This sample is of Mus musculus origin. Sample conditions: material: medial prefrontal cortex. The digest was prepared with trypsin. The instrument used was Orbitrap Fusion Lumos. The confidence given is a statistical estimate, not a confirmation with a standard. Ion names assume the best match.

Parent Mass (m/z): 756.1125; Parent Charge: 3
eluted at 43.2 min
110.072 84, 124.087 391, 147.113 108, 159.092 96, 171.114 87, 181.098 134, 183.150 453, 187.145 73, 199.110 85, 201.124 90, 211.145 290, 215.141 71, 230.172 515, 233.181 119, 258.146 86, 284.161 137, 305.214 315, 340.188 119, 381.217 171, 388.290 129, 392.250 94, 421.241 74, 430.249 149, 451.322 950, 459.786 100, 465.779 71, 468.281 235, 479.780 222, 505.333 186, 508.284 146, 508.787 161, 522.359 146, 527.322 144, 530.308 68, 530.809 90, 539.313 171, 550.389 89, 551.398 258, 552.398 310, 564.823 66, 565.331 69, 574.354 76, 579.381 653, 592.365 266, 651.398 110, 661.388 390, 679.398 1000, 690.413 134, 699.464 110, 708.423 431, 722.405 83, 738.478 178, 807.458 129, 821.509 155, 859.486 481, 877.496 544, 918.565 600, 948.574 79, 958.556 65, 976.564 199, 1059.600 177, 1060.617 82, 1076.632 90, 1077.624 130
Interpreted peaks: internal PT-CO (171.11); internal PT-H2O (181.10); internal PL-CO (183.15); internal TL-CO (187.15); internal PT (199.11); internal LS (201.12); internal PL (211.15); internal TL (215.14); intact tag (305.21); internal PLE (340.19); b1+ (392.25); y1+ (451.32); y6++ (459.79); b2+ (505.33); y2+ (522.36); y8-NH3++ (530.31); b3-H2O+ (574.35); y3+ (579.38); b3+ (592.37); b4-H2O+ (661.39); b4+ (679.40); y4-H2O+ (690.41); y4+ (708.42); y5+ (821.51); b6-H2O+ (859.49); b6+ (877.50); y6+ (918.57); a7+ (948.57); b7-H2O+ (958.56); b7+ (976.56); b8-H2O+ (1059.60); y8+ (1076.63); b8+ (1077.62)
Peptide matches:
* (+304.21)-SLSSPTVTLSAPLEGAK(+304.21) (99%)
Elemental formula: C88[13C]14H174N20[15N]4O32
Monoisotopic mass: 2265.3077 Da
Mass error: +3.5 ppm
Bond coverage: 14 of 16
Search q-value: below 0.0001
From protein: E3 ubiquitin-protein ligase NEDD4-like (Nedd4l, Q8CFI0)
Species: Mus musculus
Neutral mass: 2265.316 Da